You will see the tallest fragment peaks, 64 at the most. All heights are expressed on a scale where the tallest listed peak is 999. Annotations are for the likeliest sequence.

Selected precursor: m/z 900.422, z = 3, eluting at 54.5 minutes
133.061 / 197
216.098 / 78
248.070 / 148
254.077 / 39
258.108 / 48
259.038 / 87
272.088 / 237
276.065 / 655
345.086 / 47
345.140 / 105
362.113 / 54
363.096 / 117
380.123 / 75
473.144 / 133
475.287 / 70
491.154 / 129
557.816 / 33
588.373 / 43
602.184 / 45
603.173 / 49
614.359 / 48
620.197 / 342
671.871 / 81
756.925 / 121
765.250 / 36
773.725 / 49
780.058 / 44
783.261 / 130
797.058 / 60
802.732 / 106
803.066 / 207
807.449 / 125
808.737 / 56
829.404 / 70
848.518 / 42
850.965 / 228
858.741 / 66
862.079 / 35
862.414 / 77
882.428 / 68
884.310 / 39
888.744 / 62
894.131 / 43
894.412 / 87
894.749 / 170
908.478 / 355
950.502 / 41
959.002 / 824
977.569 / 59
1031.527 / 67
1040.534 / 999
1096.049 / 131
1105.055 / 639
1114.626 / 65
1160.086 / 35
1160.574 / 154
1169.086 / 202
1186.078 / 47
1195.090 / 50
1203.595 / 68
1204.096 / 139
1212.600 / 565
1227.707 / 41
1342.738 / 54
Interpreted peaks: 475.287 -> y4; 588.373 -> y5 +I; 848.518 -> y7 +FL; 977.569 -> y8 +E; 1114.626 -> y9 +H; 557.816 -> y9^2; 1227.707 -> y10 +L; 614.359 -> y10^2; 1342.738 -> y11 +D; 671.871 -> y11^2; 756.925 -> y13^2 +GI; 807.449 -> y14^2 +T; 850.965 -> y15^2 +S; 908.478 -> y16^2 +D; 959.002 -> y17^2 +T; 1040.534 -> y18^2 +Y; 1105.055 -> y19^2 +E; 1169.086 -> y20^2 +Q; 1212.600 -> y21^2 +S; 808.737 -> y21^3; 862.079 -> y22^3 +C[+57.0215]; 276.065 -> b2 +DC[+57.0215]; 363.096 -> b3 +S; 491.154 -> b4 +Q; 620.197 -> b5 +E; 783.261 -> b6 +Y; 884.310 -> b7 +T; 1031.527 -> y18-H2O^2; 1096.049 -> y19-H2O^2; 1160.086 -> y20-H2O^2; 1160.574 -> y20-NH3^2; 1203.595 -> y21-H2O^2; 1204.096 -> y21-NH3^2; 345.086 -> b3-H2O; 473.144 -> b4-H2O; 602.184 -> b5-H2O; 603.173 -> b5-NH3; 765.250 -> b6-H2O; 248.070 -> a2; 894.412 -> prec-H2O^3; 894.749 -> prec-NH3^3; 216.098 -> internal-SQ; 258.108 -> internal-QE; 345.140 -> internal-SQE; 862.414 -> y22^3+i
Sequences that fit:
#1 DC[+57.0215]SQEYTDSTGIDLHEFLINTLK - 99%
Modifications: carbamidomethylation on C2 | Elemental formula: C116H179N29O43S | Bonds covered: 17 of 22 | Precursor neutral mass: 2698.244 Da | Residues the ladder does not order: G11-I12, F17-L18, N20-K23

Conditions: Fragmented by HCD. The sample consists of synthetic peptides.